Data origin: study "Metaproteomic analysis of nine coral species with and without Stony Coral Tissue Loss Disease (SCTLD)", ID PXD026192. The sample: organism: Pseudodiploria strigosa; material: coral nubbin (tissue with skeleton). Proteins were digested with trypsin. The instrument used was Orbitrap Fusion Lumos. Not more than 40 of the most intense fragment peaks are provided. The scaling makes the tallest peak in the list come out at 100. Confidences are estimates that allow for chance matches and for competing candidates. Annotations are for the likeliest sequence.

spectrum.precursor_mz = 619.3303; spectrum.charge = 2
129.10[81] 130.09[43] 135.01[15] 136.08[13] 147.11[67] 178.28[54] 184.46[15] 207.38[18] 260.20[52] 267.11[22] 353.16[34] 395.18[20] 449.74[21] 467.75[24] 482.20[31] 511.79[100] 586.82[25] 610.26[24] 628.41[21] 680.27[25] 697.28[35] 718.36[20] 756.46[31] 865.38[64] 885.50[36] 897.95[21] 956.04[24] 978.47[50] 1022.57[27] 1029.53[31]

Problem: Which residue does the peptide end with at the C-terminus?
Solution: Lysine [K].

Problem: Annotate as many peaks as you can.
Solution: y9++ 511.79, y1-H2O 129.10, y1 147.11, b8 865.38, y2 260.20, b9 978.47, y1-NH3 130.09, y8 885.50, b6 697.28, b3 353.16, b4 482.20, y7 756.46, y9 1022.57, b6-NH3 680.27, b5 610.26, internal HE 267.11, y6 628.41

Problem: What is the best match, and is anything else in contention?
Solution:
- SQHEQSPAIIK [high, 99%]

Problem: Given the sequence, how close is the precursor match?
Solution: The calculated m/z comes out at 619.3304, for an error of -0.2 ppm.

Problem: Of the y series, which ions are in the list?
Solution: y1, y2, y6, y7, y8 and y9.